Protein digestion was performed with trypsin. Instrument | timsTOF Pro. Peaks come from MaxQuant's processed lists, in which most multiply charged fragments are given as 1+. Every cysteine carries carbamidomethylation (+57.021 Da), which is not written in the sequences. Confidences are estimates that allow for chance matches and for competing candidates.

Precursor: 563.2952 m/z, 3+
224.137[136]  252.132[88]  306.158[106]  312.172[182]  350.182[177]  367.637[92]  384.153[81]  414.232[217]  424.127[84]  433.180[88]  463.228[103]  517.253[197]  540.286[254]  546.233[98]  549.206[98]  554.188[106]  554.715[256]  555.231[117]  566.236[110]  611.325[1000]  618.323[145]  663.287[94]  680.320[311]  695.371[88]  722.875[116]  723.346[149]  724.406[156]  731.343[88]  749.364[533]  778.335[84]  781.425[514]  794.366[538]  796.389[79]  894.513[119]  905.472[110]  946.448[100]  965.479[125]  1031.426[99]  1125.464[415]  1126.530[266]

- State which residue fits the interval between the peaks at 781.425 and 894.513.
  Subtraction gives 113.088, which matches the residue mass of leucine or isoleucine (L/I) (113.084).

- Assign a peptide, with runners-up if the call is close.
  KATESYNLGIALDHR
ID confidence: 99%

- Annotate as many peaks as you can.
  312.172 y2 | 517.253 b5 | 540.286 y4 | 611.325 y5 | 663.287 b6-17 | 680.320 b6 | 724.406 y6 | 781.425 y7 | 794.366 b7 | 894.513 y8 | 946.448 b9-18